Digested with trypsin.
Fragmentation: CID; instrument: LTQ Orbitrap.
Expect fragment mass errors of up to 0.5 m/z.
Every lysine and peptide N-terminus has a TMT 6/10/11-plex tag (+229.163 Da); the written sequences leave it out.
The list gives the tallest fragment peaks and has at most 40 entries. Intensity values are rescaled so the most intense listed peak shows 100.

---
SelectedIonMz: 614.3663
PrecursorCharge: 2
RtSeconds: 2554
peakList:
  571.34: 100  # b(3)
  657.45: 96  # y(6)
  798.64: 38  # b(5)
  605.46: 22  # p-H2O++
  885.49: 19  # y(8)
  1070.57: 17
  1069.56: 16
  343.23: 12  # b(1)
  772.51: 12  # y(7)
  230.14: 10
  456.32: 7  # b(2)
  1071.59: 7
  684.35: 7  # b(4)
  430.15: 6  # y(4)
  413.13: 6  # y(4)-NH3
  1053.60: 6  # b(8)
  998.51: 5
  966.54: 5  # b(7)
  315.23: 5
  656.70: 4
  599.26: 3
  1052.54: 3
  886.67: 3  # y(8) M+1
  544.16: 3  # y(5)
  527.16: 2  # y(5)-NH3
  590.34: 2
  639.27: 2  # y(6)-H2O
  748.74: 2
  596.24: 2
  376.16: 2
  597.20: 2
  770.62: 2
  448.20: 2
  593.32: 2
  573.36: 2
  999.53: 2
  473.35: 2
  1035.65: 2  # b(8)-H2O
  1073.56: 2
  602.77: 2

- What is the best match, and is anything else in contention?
  LLDLNPASR
Assignment confidence: very high

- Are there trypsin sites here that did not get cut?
  No missed sites.

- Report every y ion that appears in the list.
  y4, y5, y6, y7 and y8.